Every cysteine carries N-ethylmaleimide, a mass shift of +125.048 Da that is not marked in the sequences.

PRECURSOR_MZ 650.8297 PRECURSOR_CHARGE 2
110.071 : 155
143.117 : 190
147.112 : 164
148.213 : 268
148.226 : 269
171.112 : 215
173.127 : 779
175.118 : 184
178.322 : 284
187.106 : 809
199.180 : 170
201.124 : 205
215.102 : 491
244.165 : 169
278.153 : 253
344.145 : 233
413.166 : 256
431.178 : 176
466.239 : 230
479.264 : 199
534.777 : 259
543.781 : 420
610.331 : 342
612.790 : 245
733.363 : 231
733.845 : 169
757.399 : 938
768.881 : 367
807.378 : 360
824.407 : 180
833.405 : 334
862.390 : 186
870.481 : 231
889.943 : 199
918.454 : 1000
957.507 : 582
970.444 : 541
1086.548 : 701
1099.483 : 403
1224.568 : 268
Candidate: DVESLFAAHSPK (confident)
Calculated mass: 1299.6459 Da | Precursor error: -0.8 ppm | Explained intensity: 58% | Cleavages seen: 9 of 11 | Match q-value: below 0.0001 | Peptide ends: one end was not made by the enzyme | Residues whose order the peaks leave open: D1-V2
What each peak is: {"757.399": "y7", "187.106": "a2", "173.127": "int SL-CO", "1086.548": "y10", "957.507": "y9", "970.444": "b9", "215.102": "b2", "543.781": "y10^2", "610.331": "y6", "833.405": "b8", "534.777": "y10-H2O^2", "413.166": "b4-H2O", "344.145": "b3", "870.481": "y8", "201.124": "int SL", "479.264": "y9^2", "431.178": "b4", "244.165": "y2", "147.112": "y1", "110.071": "imm H"}

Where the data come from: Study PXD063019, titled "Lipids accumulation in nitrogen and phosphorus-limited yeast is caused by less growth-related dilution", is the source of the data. The study covers Yarrowia lipolytica and Rhodotorula toruloides. Recorded for this sample: strain: IFO0880; material: cells; method: label-free data-dependent acquisition, Orbitrap Fusion Lumos. Enzyme: trypsin. Fragmentation | HCD.